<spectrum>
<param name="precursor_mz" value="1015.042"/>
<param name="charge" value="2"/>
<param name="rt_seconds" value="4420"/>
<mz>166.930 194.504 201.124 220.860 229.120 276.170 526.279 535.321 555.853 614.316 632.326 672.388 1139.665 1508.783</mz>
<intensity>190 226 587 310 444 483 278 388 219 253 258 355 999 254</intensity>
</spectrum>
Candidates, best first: {"DIFKQEEPTGVIHFAGLK": "60%", "none of these": "40%"}
Marked peaks: 535.321 y5+, 672.388 y6+, 1139.665 y11+, 229.120 b2+, 1508.783 y14-NH3+, 201.124 a2+, 276.170 FK internal

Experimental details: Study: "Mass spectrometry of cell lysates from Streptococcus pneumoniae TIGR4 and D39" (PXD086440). Organisms in this study: Streptococcus pneumoniae TIGR4 and Streptococcus pneumoniae D39. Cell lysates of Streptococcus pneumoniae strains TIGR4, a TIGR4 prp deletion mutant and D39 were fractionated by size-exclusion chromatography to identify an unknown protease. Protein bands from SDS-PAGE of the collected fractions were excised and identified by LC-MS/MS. The digestion used trypsin. Instrument: Q Exactive HF.